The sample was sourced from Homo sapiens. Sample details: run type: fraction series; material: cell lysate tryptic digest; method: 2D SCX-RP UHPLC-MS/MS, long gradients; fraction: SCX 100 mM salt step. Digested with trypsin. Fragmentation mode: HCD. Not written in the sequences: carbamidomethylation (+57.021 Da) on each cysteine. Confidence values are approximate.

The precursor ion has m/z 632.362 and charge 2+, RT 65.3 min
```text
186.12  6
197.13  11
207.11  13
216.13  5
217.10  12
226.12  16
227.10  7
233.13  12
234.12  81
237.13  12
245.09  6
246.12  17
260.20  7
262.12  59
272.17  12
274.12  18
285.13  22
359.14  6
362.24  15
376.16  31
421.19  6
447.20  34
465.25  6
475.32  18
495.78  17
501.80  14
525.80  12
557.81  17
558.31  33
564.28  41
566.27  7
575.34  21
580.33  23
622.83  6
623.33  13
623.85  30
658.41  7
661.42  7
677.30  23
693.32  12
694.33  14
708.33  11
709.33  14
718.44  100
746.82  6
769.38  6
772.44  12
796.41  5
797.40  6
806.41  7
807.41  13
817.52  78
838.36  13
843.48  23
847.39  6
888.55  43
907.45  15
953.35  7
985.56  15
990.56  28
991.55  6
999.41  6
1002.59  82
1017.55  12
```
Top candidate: NFNAVGSVLSKK - almost certain
Modifications: none
Molecular formula: C56H94N16O17
Calculated monoisotopic mass: 1262.6983 Da
Share of listed intensity explained: 52%
Bonds covered: 8 of 11
Taxon: Homo sapiens
Assigned peaks: {"y3": 362.24, "y4": 475.32, "y6": 661.42, "y7": 718.44, "y8": 817.52, "y9": 888.55, "y10": 1002.59, "y10++": 501.80, "y11++": 575.34, "b2": 262.12, "b3": 376.16, "b4": 447.20, "y10-NH3": 985.56, "b2-NH3": 245.09, "b3-NH3": 359.14, "a2": 234.12, "precursor-NH3++": 623.85, "internal-SK": 216.13}